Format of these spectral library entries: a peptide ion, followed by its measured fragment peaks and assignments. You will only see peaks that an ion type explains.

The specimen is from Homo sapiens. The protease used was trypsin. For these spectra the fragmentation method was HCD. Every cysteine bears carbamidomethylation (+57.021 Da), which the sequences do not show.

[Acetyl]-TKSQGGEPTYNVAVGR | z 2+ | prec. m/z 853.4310
232.143 (rel. 173) = y2+
272.163 (rel. 532) = b2+
331.214 (rel. 127) = y3+
359.194 (rel. 205) = b3+
402.250 (rel. 250) = y4+
712.331 (rel. 165) = b7-H2O+
844.908 (rel. 147) = prec-NH3++
976.521 (rel. 999) = y9+
1162.593 (rel. 205) = y11+
1219.611 (rel. 464) = y12+
1434.699 (rel. 249) = y14+
Reliability: 0.98

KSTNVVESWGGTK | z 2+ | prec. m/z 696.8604
129.103 (rel. 708) = y1-H2O+
147.113 (rel. 88) = y1+
216.135 (rel. 119) = b2+
513.268 (rel. 101) = b5-NH3+
530.293 (rel. 133) = b5+
629.362 (rel. 150) = b6+
635.313 (rel. 170) = y6+
687.861 (rel. 813) = prec-H2O++
688.353 (rel. 999) = prec-NH3++
758.415 (rel. 167) = b7+
764.361 (rel. 360) = y7+
863.428 (rel. 783) = y8+
1177.580 (rel. 129) = y11+
1264.630 (rel. 880) = y12+
Reliability: 0.99

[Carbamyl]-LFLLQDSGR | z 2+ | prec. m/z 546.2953
199.180 (rel. 104) = internal LL-CO
227.174 (rel. 45) = internal LL
232.139 (rel. 37) = y2+
233.164 (rel. 244) = internal FL-CO
242.149 (rel. 32) = internal LQ
261.159 (rel. 202) = internal FL
276.169 (rel. 39) = a2+
304.164 (rel. 778) = b2+
319.171 (rel. 324) = y3+
338.174 (rel. 16) = y6++
374.242 (rel. 45) = internal FLL
389.253 (rel. 28) = a3+
416.191 (rel. 37) = y4-H2O+
417.248 (rel. 184) = b3+
434.198 (rel. 237) = y4+
544.245 (rel. 79) = y5-H2O+
562.256 (rel. 632) = y5+
657.328 (rel. 31) = y6-H2O+
675.340 (rel. 999) = y6+
788.423 (rel. 617) = y7+
935.489 (rel. 356) = y8+
Reliability: 0.99

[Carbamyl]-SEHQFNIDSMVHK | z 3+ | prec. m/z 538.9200
110.072 (rel. 761) = immonium H
120.081 (rel. 999) = immonium F
129.103 (rel. 680) = y1-H2O+
130.087 (rel. 305) = y1-NH3+
147.113 (rel. 421) = y1+
266.161 (rel. 337) = y2-H2O+
284.172 (rel. 552) = y2+
383.241 (rel. 207) = y3+
397.148 (rel. 177) = b3+
514.281 (rel. 97) = y4+
525.207 (rel. 286) = b4+
601.314 (rel. 366) = y5+
672.275 (rel. 268) = b5+
716.340 (rel. 620) = y6+
786.322 (rel. 599) = b6+
Reliability: 0.90